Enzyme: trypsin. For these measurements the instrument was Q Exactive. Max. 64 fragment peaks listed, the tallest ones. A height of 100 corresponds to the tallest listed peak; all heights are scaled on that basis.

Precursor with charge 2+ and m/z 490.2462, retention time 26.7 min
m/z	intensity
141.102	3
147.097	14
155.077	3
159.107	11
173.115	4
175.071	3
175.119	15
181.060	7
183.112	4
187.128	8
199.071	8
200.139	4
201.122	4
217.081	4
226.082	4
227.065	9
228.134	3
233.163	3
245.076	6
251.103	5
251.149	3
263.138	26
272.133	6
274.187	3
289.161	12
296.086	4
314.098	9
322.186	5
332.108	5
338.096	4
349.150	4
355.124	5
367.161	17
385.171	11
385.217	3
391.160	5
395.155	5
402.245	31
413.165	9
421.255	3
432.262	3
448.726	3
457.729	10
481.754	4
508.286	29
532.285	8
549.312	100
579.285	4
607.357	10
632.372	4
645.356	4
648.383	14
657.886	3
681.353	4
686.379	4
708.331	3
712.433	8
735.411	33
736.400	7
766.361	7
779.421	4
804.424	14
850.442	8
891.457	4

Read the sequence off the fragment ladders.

Precursor (2+) at m/z 490.2462: neutral mass 978.478 Da.

y series, read from the C-terminus, starting from water plus a proton (19.018):
y1 175.119: +156.101 = R
y2 289.161: +114.042 = N
y3 402.245: +113.084 = L/I
y4 549.312: +147.067 = F
y5 648.383: +99.071 = V
y6 735.411: +87.028 = S
y7 850.442: +115.031 = D
Subtracting the last y ion from MH+: 129.04 = E

Beginning at a proton (1.007), read the b ions from the N-terminus:
b2 245.076: +244.069 = a gap that may be D + E, or M(+15.99) + P (this step gives no order)
b3 332.108: +87.032 = S

Answer: the peptide is EDSVFLNR, with calculated mass 978.477 Da. The mass differences alone cannot distinguish L from I.

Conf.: 99%
Fragment matches: y1+ = 175.119; internal LN-CO = 200.139; a2+ = 217.081; b2-H2O+ = 227.065; internal LN = 228.134; b2+ = 245.076; y2-NH3+ = 272.133; y2+ = 289.161; b3-H2O+ = 314.098; b3+ = 332.108; y3-NH3+ = 385.217; y3+ = 402.245; b4-H2O+ = 413.165; y4-NH3+ = 532.285; y4+ = 549.312; y5+ = 648.383; y6+ = 735.411; y7+ = 850.442